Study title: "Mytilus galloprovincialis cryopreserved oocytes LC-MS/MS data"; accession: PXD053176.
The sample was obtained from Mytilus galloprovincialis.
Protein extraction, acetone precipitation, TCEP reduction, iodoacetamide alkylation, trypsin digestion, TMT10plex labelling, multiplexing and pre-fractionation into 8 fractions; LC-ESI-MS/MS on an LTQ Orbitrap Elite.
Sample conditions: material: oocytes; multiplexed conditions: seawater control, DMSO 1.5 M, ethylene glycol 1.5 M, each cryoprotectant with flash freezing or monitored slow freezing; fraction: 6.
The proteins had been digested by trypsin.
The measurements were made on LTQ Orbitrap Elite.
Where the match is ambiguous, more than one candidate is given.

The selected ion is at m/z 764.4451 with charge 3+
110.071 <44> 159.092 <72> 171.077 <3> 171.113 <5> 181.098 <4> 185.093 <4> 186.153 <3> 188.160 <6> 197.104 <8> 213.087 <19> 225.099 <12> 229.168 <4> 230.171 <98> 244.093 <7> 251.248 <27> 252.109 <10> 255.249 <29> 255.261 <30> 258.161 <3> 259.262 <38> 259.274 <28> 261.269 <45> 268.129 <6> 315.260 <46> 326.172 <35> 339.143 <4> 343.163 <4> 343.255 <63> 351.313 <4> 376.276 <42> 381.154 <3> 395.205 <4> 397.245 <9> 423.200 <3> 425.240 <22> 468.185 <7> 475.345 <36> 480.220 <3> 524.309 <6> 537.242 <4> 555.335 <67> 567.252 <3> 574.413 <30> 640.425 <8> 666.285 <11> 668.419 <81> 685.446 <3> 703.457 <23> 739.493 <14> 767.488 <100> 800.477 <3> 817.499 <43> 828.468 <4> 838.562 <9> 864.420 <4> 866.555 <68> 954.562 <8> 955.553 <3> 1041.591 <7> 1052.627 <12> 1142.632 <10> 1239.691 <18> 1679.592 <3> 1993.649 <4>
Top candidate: [TMT6plex]-IPDLVVWPTSHNEVVK[TMT6plex]
Chance of being right: 99%
PTMs: a TMT 6/10/11-plex tag on the N-terminus and a TMT 6/10/11-plex tag on K16; Precursor mass error: +1.9 ppm; Intensity explained: 80%; Protein: Alkylglycerone-phosphate synthase (MGAL_10B028680, A0A8B6D7H3); Precursor neutral mass: 2290.313 Da
Ions assigned: 767.488 -> b5, 230.171 -> intact tag, 668.419 -> b4, 159.092 -> imm(W), 866.555 -> b6, 555.335 -> b3, 343.255 -> b1, 315.260 -> a1, 110.071 -> imm(H), 817.499 -> y5, 376.276 -> y1, 475.345 -> y2, 326.172 -> int(PDL), 574.413 -> y3, 703.457 -> y4, 425.240 -> int(PDLV), 213.087 -> int(PD), 1239.691 -> y9, 739.493 -> a5, 225.099 -> int(SH), 1052.627 -> b7, 666.285 -> int(PTSHNE), 1142.632 -> y8, 252.109 -> int(HN), 838.562 -> a6, 954.562 -> y6, 640.425 -> a4, 197.104 -> int(SH-28), 468.185 -> int(SHNE), 1041.591 -> y7, 244.093 -> int(NE), 524.309 -> int(PDLVV), 339.143 -> int(SHN), 343.163 -> int(NEV), 185.093 -> int(PD-28), 537.242 -> int(PTSHN), 381.154 -> int(HNE), 685.446 -> y4-18, 800.477 -> y5-17, 423.200 -> int(PTSH), 480.220 -> int(HNEV)